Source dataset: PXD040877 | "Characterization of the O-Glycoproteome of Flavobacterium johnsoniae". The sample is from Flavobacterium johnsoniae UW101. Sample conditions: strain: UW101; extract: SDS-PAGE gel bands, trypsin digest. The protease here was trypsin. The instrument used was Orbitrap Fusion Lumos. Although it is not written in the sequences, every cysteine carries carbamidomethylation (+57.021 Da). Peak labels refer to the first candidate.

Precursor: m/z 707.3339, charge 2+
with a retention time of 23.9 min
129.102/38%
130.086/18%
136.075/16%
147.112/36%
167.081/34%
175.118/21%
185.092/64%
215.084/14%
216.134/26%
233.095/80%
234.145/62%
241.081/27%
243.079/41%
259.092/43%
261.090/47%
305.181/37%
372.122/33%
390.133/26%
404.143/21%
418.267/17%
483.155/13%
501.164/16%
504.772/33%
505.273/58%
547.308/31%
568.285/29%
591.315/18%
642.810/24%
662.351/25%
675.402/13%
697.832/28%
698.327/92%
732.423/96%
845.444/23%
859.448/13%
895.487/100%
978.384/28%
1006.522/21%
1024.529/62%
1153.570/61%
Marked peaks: 147.112 y_1 +K, 234.145 y_2 +S, 305.181 y_3 +A, 418.267 y_4 +L, 547.308 y_5 +E, 675.402 y_6 +K, 732.423 y_7 +G, 895.487 y_8 +Y, 1024.529 y_9 +E, 1153.570 y_10 +E, 642.810 y_11^2 +M, 261.090 b_2 +EM, 390.133 b_3 +E, 129.102 y_1-H2O, 130.086 y_1-NH3, 216.134 y_2-H2O, 1006.522 y_9-H2O, 568.285 y_10-H2O^2, 243.079 b_2-H2O, 372.122 b_3-H2O, 501.164 b_4-H2O, 978.384 b_8-H2O, 233.095 a_2, 698.327 prec-H2O^2, 241.081 internal EE-H2O, 259.092 internal EE, 136.075 imm Y
Sequence: EMEEYGKELASK (secure)
Formula: C60H96N14O23S
Backbone bonds with an ion: 11 of 11
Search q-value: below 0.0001
Taxon: Flavobacterium johnsoniae
Observed mass: 1412.653 Da
Residues whose order the peaks leave open: none